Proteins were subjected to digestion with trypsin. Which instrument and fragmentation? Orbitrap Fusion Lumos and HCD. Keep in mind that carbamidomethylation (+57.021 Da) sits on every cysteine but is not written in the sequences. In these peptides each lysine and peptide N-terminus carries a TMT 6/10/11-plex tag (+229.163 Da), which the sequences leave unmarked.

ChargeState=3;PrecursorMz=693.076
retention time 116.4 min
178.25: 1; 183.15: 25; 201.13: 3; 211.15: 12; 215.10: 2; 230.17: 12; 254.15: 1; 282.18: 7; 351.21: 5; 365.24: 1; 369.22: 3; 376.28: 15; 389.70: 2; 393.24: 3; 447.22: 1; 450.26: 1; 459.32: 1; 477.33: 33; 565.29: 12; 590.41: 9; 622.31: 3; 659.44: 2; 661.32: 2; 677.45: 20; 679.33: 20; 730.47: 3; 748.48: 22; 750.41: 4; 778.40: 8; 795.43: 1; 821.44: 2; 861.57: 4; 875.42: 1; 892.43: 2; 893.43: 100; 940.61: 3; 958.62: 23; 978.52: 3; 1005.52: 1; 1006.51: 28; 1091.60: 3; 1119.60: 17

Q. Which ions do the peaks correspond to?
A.
| m/z | ion |
|---|---|
| 376.28 | y1 +K |
| 477.33 | y2 +T |
| 590.41 | y3 +L |
| 677.45 | y4 +S |
| 748.48 | y5 +A |
| 861.57 | y6 +I |
| 958.62 | y7 +P |
| 393.24 | b1 +Y |
| 450.26 | b2 +G |
| 565.29 | b3 +D |
| 622.31 | b4 +G |
| 679.33 | b5 +G |
| 778.40 | b6 +V |
| 893.43 | b7 +D |
| 1006.51 | b8 +I |
| 1119.60 | b9 +L |
| 459.32 | y2-18 |
| 659.44 | y4-18 |
| 730.47 | y5-18 |
| 940.61 | y7-18 |
| 661.32 | b5-18 |
| 875.42 | b7-18 |
| 365.24 | a1 |
| 750.41 | a6 |
| 978.52 | a8 |
| 1091.60 | a9 |
| 183.15 | internal-LP-28 |
| 201.13 | internal-SL |
| 211.15 | internal-LP |
| 215.10 | internal-VD |
| 282.18 | internal-PIA |
| 369.22 | internal-PIAS |
| 230.17 | whole tag |

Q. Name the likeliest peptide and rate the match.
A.
  YGDGGVDILPIASLTK: 99%

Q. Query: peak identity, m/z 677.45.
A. The ion y4 accounts for m/z 677.45: the last 4 residues (SLTK), charge 1+.

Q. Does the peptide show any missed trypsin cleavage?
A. None present.